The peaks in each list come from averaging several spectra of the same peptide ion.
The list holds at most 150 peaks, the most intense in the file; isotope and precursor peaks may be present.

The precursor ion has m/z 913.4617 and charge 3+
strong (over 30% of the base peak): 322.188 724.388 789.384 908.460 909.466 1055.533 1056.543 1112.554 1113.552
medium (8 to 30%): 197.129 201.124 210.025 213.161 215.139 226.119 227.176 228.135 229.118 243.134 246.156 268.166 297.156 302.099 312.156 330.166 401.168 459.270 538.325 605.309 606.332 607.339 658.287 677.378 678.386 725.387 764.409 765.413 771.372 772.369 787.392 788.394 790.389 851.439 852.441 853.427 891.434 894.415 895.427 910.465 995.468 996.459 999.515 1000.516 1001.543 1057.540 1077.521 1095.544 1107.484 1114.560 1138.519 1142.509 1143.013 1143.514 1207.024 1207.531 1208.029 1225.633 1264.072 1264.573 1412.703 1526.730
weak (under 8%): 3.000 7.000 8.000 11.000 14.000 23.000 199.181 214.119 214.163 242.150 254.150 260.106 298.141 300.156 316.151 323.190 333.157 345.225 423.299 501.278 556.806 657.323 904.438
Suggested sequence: ITDVC(+57.02)SLPLLVDADIGFGSSAFN(+0.98)VAR, probability 90%
Elemental formula: C121H192N30O40S
Theoretical neutral mass: 2737.3633 Da
Bond coverage: 6 of 25
Taxon: Escherichia coli
Residues whose order the peaks leave open: I1-T2, V4-L7, P8-L9, L10-N23, A25-R26
Matched peaks: b(7) 789.384, y(2) 246.156, b(9) 999.515, b(9) 13C 1000.516, b(3) 330.166, b(6)-H2O 658.287, b(7)-H2O 771.372, b(2)-H2O 197.129, y(9)-H2O 891.434, b(2) 215.139, b(7)-H2O 13C 772.369, b(7) 13C 790.389, b(3)-H2O 312.156, y(3) 345.225

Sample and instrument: Sample source (organism): Escherichia coli. Fragmentation mode: HCD.